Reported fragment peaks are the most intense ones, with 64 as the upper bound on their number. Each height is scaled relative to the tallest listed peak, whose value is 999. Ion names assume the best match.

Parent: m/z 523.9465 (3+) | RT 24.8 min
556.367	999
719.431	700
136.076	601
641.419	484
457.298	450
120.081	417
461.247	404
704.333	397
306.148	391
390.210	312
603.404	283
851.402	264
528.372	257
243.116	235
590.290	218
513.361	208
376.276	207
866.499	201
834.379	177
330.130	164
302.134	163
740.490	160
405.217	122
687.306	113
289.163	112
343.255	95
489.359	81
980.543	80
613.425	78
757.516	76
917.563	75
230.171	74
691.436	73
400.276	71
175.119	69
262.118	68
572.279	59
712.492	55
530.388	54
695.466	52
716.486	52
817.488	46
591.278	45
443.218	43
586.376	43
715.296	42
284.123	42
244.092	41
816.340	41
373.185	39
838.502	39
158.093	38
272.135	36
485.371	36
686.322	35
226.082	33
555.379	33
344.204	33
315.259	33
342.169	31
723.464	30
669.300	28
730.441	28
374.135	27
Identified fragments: imm F = 120.081, imm Y = 136.076, y1-NH3 = 158.093, y1 = 175.119, int NE-H2O = 226.082, tag ion = 230.171, int NE = 244.092, int FN = 262.118, y3-NH3 = 272.135, int EAT-H2O = 284.123, y3 = 289.163, int EAT = 302.134, a1 = 315.259, b1 = 343.255, y4-NH3 = 373.185, y4 = 390.210, b2 = 457.298, y5 = 461.247, a3 = 528.372, b3 = 556.367, y6-H2O = 572.279, y6 = 590.290, y7-H2O = 686.322, y7-NH3 = 687.306, a4 = 691.436, y7 = 704.333, b4 = 719.431, y8-NH3 = 834.379, a5 = 838.502, y8 = 851.402, b5 = 866.499, b6 = 980.543
Top hit: (tmt)-INVYFNEATGGR
ID confidence: confident, 99%
Alternative assignments: nothing close
PTMs: a TMT 6/10/11-plex tag on the N-terminus; Molecular formula: C67[13C]4H109N18[15N]O21; Mass error: +1.7 ppm; Source protein: Tubulin beta-1/beta-2 chain (TUBB1, P04690)

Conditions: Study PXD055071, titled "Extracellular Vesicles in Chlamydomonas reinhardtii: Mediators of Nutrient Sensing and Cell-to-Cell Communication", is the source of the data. Sampled organism(s): Chlamydomonas reinhardtii. Conditions of this sample: material: extracellular vesicles from culture medium. Enzyme: trypsin. MS2 spectra: HCD, acquired on Orbitrap Fusion.